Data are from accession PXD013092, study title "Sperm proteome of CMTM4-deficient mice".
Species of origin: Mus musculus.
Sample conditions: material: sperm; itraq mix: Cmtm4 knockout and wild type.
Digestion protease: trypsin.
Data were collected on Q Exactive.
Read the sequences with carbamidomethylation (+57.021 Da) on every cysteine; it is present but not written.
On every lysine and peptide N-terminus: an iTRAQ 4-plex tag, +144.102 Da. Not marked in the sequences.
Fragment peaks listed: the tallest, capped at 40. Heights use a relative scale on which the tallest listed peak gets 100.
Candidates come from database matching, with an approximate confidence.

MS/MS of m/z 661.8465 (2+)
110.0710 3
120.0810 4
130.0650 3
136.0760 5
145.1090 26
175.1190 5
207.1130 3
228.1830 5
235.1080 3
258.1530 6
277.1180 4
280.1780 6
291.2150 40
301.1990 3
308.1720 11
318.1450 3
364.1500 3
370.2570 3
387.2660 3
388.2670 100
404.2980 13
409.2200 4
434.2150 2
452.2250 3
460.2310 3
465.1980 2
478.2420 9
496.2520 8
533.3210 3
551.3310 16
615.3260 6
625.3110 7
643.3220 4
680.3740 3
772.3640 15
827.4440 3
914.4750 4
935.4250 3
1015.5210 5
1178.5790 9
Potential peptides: {"YTSFEYPK": 0.99}
PTMs: only the fixed ones; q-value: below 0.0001; Precursor neutral mass: 1321.678 Da; Stretches of unproven order: none
Identified fragments: 291.2150 = y1, 388.2670 = y2, 551.3310 = y3, 680.3740 = y4, 827.4440 = y5, 914.4750 = y6, 1015.5210 = y7, 308.1720 = b1, 409.2200 = b2, 496.2520 = b3, 643.3220 = b4, 772.3640 = b5, 935.4250 = b6, 370.2570 = y2-H2O, 533.3210 = y3-H2O, 478.2420 = b3-H2O, 625.3110 = b4-H2O, 280.1780 = a1, 615.3260 = a4, 207.1130 = internal SF-CO, 235.1080 = internal SF, 277.1180 = internal FE, 364.1500 = internal SFE, 465.1980 = internal TSFE, 120.0810 = imm(F), 136.0760 = imm(Y), 145.1090 = whole tag